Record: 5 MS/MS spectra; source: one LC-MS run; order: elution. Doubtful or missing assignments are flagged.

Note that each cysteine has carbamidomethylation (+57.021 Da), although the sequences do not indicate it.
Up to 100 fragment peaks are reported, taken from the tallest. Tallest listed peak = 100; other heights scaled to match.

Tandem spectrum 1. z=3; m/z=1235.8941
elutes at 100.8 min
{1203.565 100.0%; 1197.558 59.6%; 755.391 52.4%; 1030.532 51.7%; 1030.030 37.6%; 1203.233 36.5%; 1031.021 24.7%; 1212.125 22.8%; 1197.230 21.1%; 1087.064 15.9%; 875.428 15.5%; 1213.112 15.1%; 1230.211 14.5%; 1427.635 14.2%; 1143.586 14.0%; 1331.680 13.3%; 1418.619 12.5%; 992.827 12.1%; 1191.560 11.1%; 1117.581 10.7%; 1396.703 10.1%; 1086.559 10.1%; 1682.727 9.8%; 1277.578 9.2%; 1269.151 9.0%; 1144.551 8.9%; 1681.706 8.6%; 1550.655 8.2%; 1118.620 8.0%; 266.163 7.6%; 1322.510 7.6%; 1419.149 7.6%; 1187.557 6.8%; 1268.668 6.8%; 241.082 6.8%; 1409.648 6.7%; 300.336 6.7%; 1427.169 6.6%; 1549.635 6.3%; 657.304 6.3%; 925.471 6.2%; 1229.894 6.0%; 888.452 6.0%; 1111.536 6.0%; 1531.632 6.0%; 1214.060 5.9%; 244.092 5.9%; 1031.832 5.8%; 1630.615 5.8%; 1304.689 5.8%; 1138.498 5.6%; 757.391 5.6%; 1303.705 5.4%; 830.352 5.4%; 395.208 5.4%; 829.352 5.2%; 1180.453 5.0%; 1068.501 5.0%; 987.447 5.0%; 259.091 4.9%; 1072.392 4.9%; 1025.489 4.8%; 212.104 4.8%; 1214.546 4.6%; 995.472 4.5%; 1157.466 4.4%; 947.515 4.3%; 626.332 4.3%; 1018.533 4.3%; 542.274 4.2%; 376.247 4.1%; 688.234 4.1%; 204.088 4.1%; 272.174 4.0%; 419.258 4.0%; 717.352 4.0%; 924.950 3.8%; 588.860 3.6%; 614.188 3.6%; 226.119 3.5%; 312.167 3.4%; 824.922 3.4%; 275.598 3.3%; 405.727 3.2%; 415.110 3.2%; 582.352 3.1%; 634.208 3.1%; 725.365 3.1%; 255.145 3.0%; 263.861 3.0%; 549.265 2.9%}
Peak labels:
y2 +PR: 272.174
y7: 755.391
y11: 1277.578
y12++ +R: 717.352
y15++ +TSQ: 875.428
y16++ +V: 924.950
y18++ +PL: 1030.030
y19++ +L: 1086.559
y20++ +N: 1143.586
y21++ +H: 1212.125
y22++ +I: 1268.668
b2 +EE: 259.091
b24++: 1418.619
y2-NH3: 255.145
y24-H3PO4++: 1331.680
b2-H2O: 241.082
b5-H2O: 614.188
b12-H3PO4: 1322.510
b14-H3PO4: 1549.635
b14-NH3: 1630.615
b24-H2O++: 1409.648
b25-H3PO4++: 1427.169
prec-H3PO4+++: 1203.233
prec-H2O+++: 1229.894
prec-NH3+++: 1230.211
y18++ 13C: 1030.532
y19++ 13C: 1087.064
prec-H3PO4+++ 13C: 1203.565
Interpretation: EEEEDGQEGS(ph)IHNLPLVTSQRPFYDGPMPTPR (confidence 90%)

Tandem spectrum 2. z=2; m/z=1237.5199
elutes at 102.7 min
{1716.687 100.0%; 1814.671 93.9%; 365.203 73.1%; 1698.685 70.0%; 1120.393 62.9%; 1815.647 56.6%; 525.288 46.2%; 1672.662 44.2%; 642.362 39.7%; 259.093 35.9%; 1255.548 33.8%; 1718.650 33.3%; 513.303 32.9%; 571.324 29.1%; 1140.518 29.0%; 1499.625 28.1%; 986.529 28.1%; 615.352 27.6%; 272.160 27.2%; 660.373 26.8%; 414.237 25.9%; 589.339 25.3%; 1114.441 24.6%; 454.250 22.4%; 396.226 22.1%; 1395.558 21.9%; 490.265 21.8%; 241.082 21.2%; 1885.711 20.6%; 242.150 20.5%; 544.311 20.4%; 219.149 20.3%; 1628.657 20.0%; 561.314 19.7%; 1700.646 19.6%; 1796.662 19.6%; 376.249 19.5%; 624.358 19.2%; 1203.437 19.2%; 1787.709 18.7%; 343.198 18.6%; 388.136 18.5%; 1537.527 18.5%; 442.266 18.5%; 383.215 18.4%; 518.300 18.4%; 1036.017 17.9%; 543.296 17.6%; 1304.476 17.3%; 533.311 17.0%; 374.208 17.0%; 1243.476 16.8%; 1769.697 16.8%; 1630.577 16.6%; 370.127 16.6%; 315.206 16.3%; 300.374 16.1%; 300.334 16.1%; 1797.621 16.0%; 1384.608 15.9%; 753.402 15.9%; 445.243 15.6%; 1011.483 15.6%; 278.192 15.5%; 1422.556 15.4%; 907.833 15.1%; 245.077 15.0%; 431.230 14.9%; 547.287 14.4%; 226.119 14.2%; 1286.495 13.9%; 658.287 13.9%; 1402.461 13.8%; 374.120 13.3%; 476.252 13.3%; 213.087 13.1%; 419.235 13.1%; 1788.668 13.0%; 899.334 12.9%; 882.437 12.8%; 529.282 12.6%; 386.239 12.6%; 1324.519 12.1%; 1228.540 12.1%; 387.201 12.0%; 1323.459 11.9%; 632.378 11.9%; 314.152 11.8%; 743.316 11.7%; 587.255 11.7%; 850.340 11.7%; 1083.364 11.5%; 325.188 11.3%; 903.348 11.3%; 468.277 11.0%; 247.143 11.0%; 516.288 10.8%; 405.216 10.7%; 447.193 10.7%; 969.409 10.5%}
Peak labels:
y7: 743.316
y8 +C: 903.348
y10 +GC: 1120.393
y12 +TT(ph): 1402.461
y14 +LD: 1630.577
y16 +PS: 1814.671
y16++: 907.833
y17 +A: 1885.711
y21++: 1114.441
b2 +VF: 247.143
b4 +TG: 405.216
b5 +L: 518.300
b6 +A: 589.339
b7 +A: 660.373
y11-H3PO4: 1203.437
y12-H3PO4: 1304.476
y16-H3PO4: 1716.687
y16-H2O: 1796.662
y16-NH3: 1797.621
y16-NH3++: 899.334
y17-H3PO4: 1787.709
b4-H2O: 387.201
b6-H2O: 571.324
b7-H2O: 642.362
a2: 219.149
a7: 632.378
int. GLA: 242.150
int. TGL: 272.160
int. TGLA: 343.198
Interpretation: VFTGLAAPSLDTT(ph)GCCNHVDGMA (confidence 75%) / VFTGLAAPSLDT(ph)TGCCNHVDGMA (confidence 20%)
These differ only in where the modification sits.

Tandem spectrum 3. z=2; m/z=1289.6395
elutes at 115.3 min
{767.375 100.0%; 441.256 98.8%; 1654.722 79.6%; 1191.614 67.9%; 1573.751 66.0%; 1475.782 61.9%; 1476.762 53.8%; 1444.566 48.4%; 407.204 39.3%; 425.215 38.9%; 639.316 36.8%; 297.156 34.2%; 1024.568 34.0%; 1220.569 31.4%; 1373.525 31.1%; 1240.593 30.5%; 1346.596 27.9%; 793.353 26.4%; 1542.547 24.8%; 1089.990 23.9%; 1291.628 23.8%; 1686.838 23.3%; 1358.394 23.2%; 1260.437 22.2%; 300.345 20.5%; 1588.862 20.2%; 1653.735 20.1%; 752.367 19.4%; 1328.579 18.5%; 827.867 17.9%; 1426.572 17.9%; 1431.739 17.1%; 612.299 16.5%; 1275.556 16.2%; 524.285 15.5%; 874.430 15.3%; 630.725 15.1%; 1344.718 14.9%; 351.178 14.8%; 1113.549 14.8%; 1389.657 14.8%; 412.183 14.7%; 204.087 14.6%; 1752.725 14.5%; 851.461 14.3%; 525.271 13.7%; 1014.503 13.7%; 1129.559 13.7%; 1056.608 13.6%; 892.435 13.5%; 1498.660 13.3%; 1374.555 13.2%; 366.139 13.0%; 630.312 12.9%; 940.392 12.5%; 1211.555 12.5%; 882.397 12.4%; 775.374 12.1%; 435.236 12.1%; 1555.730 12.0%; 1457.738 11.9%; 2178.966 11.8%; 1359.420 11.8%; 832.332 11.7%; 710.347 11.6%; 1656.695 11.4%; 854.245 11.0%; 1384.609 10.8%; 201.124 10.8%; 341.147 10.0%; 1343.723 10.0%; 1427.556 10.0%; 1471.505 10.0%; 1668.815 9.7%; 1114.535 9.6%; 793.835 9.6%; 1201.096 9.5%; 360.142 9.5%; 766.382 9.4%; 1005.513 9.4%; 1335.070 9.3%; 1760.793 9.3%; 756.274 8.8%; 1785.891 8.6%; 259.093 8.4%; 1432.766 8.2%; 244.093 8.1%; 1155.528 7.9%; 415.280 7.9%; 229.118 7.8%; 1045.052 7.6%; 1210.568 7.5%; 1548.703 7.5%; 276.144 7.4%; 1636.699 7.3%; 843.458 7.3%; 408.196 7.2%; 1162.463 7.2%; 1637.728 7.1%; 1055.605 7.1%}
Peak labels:
y9: 1024.568
y12 +PTS(ph): 1389.657
y14 +PS: 1573.751
y15 +L: 1686.838
y16 +V: 1785.891
b6: 630.312
b8 +YV: 892.435
b9 +L: 1005.513
y11-NH3: 1275.556
y14-H3PO4: 1475.782
y14-H2O: 1555.730
y15-H3PO4: 1588.862
y15-H2O: 1668.815
b6-H2O: 612.299
b7-H2O: 775.374
b8-H2O: 874.430
Interpretation: TAQDTLYVLPSPTS(ph)PCPSPVLVR (confidence 80%) / TAQDTLYVLPSPT(ph)SPCPSPVLVR (confidence 5%)
These differ only in where the modification sits.

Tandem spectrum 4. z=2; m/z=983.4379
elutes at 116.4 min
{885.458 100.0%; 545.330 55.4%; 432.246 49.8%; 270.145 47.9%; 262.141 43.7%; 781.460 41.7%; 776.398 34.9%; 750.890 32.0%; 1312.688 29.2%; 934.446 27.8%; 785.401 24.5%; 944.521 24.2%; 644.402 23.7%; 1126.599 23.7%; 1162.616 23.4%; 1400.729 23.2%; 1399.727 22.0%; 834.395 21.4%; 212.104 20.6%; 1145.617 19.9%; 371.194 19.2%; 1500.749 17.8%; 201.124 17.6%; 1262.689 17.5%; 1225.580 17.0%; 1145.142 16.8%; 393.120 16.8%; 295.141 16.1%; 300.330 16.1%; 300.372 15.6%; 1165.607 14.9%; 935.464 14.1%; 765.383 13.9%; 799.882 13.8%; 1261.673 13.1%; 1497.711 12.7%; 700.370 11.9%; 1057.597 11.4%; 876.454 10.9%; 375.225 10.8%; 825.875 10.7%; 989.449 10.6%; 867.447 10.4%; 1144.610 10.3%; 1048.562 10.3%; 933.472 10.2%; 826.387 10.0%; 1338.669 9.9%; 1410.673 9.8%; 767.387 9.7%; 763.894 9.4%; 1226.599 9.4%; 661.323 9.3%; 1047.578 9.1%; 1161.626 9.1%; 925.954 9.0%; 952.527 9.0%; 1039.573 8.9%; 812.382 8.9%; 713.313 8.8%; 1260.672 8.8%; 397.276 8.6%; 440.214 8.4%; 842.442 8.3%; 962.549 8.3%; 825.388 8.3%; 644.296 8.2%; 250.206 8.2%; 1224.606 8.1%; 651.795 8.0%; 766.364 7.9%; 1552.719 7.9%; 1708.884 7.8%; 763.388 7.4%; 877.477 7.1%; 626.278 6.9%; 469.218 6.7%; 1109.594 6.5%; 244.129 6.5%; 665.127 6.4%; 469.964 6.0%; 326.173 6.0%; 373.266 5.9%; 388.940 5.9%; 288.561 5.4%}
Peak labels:
y2 +DK: 262.141
y3 +L: 375.225
y4 +G: 432.246
y5 +L: 545.330
y6 +V: 644.402
y7 +H: 781.460
y8 +Y: 944.521
y9 +L: 1057.597
y10 +S(ph): 1224.606
y12 +GE: 1410.673
y13 +S: 1497.711
y14++ +T: 799.882
b2 +SL: 201.124
y2-H2O: 244.129
y12-H3PO4: 1312.688
y13-H3PO4: 1399.727
y13-H3PO4++: 700.370
y14-H3PO4++: 750.890
y15-H3PO4++: 834.395
b3-H3PO4: 270.145
b4-H3PO4: 371.194
b7-H3PO4: 644.296
prec-H3PO4++: 934.446
y13-H3PO4 13C: 1400.729
Interpretation: SLS(ph)TSGES(ph)LYHVLGLDK (confidence 98%)

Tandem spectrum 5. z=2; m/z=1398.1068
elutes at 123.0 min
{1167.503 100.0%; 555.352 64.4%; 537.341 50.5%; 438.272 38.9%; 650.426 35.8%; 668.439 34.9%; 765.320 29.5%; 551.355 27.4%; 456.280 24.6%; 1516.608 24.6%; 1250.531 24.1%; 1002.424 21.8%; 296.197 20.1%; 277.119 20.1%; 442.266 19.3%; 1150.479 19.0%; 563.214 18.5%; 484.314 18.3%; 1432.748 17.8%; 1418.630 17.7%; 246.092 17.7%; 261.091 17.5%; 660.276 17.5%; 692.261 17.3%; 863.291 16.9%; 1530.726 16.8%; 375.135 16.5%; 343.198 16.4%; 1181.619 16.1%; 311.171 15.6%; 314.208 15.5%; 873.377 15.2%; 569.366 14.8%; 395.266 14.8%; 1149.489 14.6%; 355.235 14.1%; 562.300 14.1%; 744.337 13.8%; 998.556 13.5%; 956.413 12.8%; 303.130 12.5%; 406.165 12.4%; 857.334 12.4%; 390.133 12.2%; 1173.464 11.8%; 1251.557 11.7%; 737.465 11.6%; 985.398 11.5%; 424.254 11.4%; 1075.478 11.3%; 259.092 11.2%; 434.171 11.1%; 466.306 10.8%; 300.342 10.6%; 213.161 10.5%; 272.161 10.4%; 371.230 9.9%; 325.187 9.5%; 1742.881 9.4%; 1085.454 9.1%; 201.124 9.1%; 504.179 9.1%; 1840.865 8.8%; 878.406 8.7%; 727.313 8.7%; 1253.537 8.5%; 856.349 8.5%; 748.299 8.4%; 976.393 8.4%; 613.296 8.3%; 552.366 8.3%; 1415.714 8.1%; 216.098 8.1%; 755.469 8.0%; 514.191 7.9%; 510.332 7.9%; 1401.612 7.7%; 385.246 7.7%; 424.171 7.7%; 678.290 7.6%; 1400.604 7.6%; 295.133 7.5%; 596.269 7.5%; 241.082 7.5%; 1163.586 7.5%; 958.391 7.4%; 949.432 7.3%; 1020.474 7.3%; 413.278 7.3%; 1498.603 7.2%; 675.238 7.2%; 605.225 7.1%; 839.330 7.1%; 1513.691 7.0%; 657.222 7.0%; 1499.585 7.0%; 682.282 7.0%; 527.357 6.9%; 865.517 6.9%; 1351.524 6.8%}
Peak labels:
y2 +EF: 295.133
y3 +E: 424.171
y7: 857.334
y8 +V: 956.413
y10 +PN: 1167.503
y13 +PAT(ph): 1516.608
b2 +IV: 213.161
b3 +T: 314.208
b4 +V: 413.278
b5 +A: 484.314
b6 +A: 555.352
b7 +I: 668.439
b8 +S: 755.469
b10 +QD: 998.556
y2-H2O: 277.119
y3-H2O: 406.165
y7-H2O: 839.330
y10-H2O: 1149.489
y10-NH3: 1150.479
y11-H3PO4: 1250.531
y13-H3PO4: 1418.630
y13-H2O: 1498.603
y13-NH3: 1499.585
b3-H2O: 296.197
b4-H2O: 395.266
b5-H2O: 466.306
b6-H2O: 537.341
b7-H2O: 650.426
b8-H2O: 737.465
b9-H2O: 865.517
b12-H3PO4: 1181.619
b15-H3PO4: 1530.726
a6: 527.357
int. VT: 201.124
int. SQ: 216.098
int. EE-H2O: 241.082
int. NM: 246.092
int. EE: 259.092
int. ME: 261.091
int. TVA: 272.161
int. STN: 303.130
int. PNV: 311.171
int. TVAA: 343.198
int. VAAI: 355.235
int. VTVA: 371.230
int. NME: 375.135
int. MEE: 390.133
int. STNM: 434.171
int. NMEE: 504.179
int. PNVSTN: 613.296
int. PAT(ph)PNV: 660.276
Interpretation: IVTVAAISQDS(ph)NPAT(ph)PNVSTNMEEF (confidence 99%)

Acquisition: The sample derives from Homo sapiens. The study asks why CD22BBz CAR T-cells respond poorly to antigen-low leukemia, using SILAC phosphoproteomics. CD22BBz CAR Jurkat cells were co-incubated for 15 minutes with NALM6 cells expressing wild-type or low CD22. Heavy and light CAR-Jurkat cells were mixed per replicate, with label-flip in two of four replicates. Sample details: strain: Jurkat (CD22BBz CAR clone) co-incubated with NALM6; material: cells; time: 15 min co-incubation; extract: phosphopeptides (TiO2 and Fe-NTA enrichment); fraction: high pH fraction 6. The proteins had been digested by trypsin. Recorded with HCD fragmentation (instrument: Q Exactive HF-X).